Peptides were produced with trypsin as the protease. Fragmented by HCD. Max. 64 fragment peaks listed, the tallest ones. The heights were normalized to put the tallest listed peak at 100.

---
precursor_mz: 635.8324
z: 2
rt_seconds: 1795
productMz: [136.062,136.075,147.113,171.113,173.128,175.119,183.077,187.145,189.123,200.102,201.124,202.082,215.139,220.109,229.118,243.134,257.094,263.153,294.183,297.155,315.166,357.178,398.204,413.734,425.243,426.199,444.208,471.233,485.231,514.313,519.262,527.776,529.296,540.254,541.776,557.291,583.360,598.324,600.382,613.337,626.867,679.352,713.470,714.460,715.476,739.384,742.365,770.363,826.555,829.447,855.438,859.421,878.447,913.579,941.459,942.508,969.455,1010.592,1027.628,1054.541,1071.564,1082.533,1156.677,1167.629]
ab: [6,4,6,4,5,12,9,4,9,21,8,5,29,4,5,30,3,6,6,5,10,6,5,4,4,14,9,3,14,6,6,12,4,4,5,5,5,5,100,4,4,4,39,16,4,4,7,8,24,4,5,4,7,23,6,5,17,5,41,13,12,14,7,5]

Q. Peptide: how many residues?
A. 11 amino acid residues.

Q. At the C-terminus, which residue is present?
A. Glycine, written G.

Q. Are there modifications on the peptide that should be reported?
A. Yes - carbamidomethylation on C8.

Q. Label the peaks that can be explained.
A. [(189.123, "y2"), (829.447, "y7"), (942.508, "y8"), (1071.564, "y9"), (200.102, "b2"), (598.324, "b5"), (969.455, "b8"), (485.231, "b8²⁺"), (1082.533, "b9"), (541.776, "b9²⁺"), (171.113, "y2-H2O"), (1054.541, "y9-NH3"), (527.776, "y9-NH3²⁺"), (183.077, "b2-NH3"), (941.459, "a8")]

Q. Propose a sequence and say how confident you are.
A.
1. AQELRPNC(cam)LLG	confident